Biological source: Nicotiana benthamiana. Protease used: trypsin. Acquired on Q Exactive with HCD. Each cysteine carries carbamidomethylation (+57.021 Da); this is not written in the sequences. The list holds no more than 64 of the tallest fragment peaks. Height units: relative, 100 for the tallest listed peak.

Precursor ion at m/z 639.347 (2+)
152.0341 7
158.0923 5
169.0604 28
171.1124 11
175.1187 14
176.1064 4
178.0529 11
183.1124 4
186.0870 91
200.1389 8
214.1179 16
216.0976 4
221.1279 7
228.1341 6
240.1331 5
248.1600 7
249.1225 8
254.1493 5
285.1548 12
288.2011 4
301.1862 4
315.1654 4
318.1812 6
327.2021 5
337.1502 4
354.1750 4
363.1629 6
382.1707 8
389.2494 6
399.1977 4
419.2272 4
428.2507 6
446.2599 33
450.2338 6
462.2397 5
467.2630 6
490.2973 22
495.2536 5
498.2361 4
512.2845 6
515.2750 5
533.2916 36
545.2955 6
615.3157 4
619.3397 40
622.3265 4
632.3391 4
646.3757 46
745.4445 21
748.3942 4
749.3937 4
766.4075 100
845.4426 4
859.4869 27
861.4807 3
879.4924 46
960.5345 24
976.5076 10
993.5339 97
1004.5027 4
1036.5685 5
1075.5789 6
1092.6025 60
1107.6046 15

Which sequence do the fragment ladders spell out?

The precursor, m/z 639.347 with charge state 2+, has neutral mass 1276.679 Da.

We read the y series from the C-terminus, starting from water plus a proton (19.018):
y1 175.1187: +156.1009 = R
y2 288.2011: +113.0824 = L/I
y3 389.2494: +101.0483 = T
y4 490.2973: +101.0479 = T
y5 619.3397: +129.0424 = E
y6 766.4075: +147.0678 = F
y7 879.4924: +113.0849 = L/I
y8 993.5339: +114.0415 = N
y9 1092.6025: +99.0686 = V
MH+ exceeds the last y ion by 185.08, corresponding to a gap that fits A + N, or G + Q (order open)

The b series is read from the N-terminus and starts from a proton (1.007):
b2 186.0870: +185.0797 = a gap that fits A + N, or G + Q (order open)
b3 285.1548: +99.0678 = V
b4 399.1977: +114.0429 = N
b5 512.2845: +113.0868 = L/I

These singly charged ions give only part of the sequence: <gap 185.0797>VNLFETTLR. L = Leu or Ile.

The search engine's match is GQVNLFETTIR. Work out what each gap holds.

Gap 185.0797 -> GQ (185.080)
Peptide mass: 1276.678 Da (calculated).

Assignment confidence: 0.99
Explained peaks:
y(1): 175.1187
y(2): 288.2011
y(3): 389.2494
y(4): 490.2973
y(5): 619.3397
y(6): 766.4075
y(7): 879.4924
y(8): 993.5339
y(9): 1092.6025
b(2): 186.0870
b(3): 285.1548
b(4): 399.1977
b(5): 512.2845
y(6)-H2O: 748.3942
y(7)-H2O: 861.4807
y(8)-NH3: 976.5076
y(9)-NH3: 1075.5789
b(2)-NH3: 169.0604
b(4)-NH3: 382.1707
b(5)-NH3: 495.2536
a(2): 158.0923
int QV-CO: 200.1389
int VN: 214.1179
int QV: 228.1341
int VNL: 327.2021
Probably co-isolated: GIFTNVISPTTK, 2+, precursor 639.36. Ions: b(2) 171.1124, y(2) 248.1600, b(3) 318.1812, b(4) 419.2272, y(4) 446.2599, y(5) 533.2916, b(6) 632.3391, y(6) 646.3757, y(7) 745.4445, y(8) 859.4869, y(9) 960.5345, y(10) 1107.6046